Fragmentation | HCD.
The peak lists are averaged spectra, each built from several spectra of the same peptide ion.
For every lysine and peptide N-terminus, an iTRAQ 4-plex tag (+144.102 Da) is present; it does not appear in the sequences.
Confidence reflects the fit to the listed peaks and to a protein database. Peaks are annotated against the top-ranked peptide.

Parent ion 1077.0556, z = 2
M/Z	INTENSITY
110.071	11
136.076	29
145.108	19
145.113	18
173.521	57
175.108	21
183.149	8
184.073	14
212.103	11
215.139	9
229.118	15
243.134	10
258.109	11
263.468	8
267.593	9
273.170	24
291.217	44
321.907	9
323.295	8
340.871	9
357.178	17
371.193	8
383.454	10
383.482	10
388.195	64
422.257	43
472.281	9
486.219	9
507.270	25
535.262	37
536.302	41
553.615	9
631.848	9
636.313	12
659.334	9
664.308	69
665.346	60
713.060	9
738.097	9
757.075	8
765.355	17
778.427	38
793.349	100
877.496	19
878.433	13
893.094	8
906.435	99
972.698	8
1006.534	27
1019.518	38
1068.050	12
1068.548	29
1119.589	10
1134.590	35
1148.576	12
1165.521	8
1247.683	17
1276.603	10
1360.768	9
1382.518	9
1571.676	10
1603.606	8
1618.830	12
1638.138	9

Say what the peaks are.
y1 291.217; y2 422.257; y3 536.302; y4 665.346; y5 778.427; y6 877.496; y7 1006.534; y8 1134.590; y9 1247.683; y10 1360.768; b1 273.170; b2 388.195; b3 535.262; b4 664.308; b5 793.349; b6 906.435; b7 1019.518; a3 507.270; a4 636.313; a5 765.355; a6 878.433; precursor-H2O++ 1068.050; precursor-NH3++ 1068.548; EL-CO internal 215.139; EV internal 229.118; EL internal 243.134; QE internal 258.109; QEV internal 357.178; IQE internal 371.193; intact tag 145.108

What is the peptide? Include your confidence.
  QDFEELIQEVIENMK - 0.99

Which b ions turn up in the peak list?
b1, b2, b3, b4, b5, b6 and b7.

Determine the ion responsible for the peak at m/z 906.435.
The identity of the m/z 906.435 peak is b6: the first 6 residues (QDFEEL), charge 1+.

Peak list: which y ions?
y1, y2, y3, y4, y5, y6, y7, y8, y9 and y10.